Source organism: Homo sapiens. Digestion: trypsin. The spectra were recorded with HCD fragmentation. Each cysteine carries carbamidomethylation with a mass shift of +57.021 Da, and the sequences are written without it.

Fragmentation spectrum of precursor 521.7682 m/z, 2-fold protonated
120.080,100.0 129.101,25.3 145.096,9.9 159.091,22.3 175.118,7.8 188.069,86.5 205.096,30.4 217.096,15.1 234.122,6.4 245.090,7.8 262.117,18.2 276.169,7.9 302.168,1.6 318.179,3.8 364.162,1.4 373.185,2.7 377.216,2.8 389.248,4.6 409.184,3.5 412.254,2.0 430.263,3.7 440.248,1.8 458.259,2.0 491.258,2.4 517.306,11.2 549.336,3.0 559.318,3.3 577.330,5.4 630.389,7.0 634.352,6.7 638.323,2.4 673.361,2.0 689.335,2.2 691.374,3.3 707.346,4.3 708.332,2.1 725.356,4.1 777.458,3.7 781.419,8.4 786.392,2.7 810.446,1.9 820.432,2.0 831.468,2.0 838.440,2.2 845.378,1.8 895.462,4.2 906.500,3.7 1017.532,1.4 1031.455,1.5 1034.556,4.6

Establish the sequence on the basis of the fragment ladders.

Converting the precursor at m/z 521.7682 (2+) to neutral mass gives 1041.522 Da.

y fragments, read from the C-terminus, starting with one water and one proton (19.018):
y1 205.096: +186.078 = W
y2 318.179: +113.083 = L/I
y ion 634.352: +316.173 = an unresolved gap
y ion 781.419: +147.067 = F
y ion 895.462: +114.043 = N
Gap between the last y ion and the whole peptide (MH+): 147.07 = F

b ions: N-terminus first, starting mass one proton (1.007):
b2 262.117: +261.110 = a gap that may be F + N (this step gives no order)
b3 409.184: +147.067 = F
b5 638.323: +229.139 = a gap that may be K + T (this step gives no order)
b6 725.356: +87.033 = S
b7 838.440: +113.084 = L/I
(MH+ - H2O) less the final b ion: 186.08 = W

Result: FNF<229.139>SLW, incomplete where a mass is shown. Leu and Ile weigh the same, so both are written L.

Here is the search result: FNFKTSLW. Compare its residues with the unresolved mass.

229.139 Da is KT, whose residues add up to 229.143.
The peptide's calculated mass is 1041.528 Da.

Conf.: high, 99%
Assignments:
* 120.080 = immonium F
* 159.091 = immonium W
* 205.096 = y1
* 234.122 = a2
* 245.090 = b2-NH3
* 262.117 = b2
* 276.169 = internal FK
* 302.168 = internal TSL
* 318.179 = y2
* 377.216 = internal FKT
* 409.184 = b3
* 430.263 = internal KTSL
* 491.258 = internal NFKT
* 634.352 = y5
* 638.323 = b5
* 707.346 = b6-H2O
* 708.332 = b6-NH3
* 725.356 = b6
* 781.419 = y6
* 810.446 = a7
* 820.432 = b7-H2O
* 838.440 = b7
* 895.462 = y7